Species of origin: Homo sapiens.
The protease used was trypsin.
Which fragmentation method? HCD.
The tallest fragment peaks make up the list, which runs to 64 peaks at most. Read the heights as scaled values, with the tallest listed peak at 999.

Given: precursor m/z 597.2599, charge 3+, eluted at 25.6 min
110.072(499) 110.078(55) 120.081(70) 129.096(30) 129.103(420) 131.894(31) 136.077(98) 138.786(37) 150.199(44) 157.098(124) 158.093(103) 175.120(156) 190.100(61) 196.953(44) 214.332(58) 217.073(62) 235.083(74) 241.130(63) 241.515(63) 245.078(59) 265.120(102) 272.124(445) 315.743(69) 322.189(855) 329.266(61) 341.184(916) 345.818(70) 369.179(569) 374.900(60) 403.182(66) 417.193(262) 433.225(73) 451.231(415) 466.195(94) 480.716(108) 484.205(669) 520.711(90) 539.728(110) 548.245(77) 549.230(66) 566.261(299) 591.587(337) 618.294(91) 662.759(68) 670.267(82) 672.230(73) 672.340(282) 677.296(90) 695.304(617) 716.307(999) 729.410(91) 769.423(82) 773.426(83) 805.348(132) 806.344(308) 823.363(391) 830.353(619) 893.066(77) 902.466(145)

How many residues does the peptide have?
Peptide length = 14 residues.

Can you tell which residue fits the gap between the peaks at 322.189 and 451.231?
The separation is 129.042, consistent with glutamate (E) at residue mass 129.043.

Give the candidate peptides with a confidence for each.
1) REMPSDNHQEDEFR | 99%

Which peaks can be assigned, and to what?
  716.307 b6
  322.189 y2
  484.205 b8(2+)
  830.353 b7
  695.304 y5
  110.072 immonium H
  451.231 y3
  823.363 y6
  591.587 precursor-NH3(3+)
  566.261 y4
  417.193 b3
  175.120 y1
  805.348 y6-H2O
  539.728 b9-NH3(2+)
  480.716 y7(2+)
  158.093 y1-NH3
  677.296 y5-H2O
  433.225 y3-H2O
  120.081 immonium F
  403.182 y6-H2O(2+)
  549.230 y4-NH3
  245.078 int(ED)

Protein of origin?
Leucine-rich repeat-containing protein 36 (LRRC36, Q1X8D7), residues 241 to 254.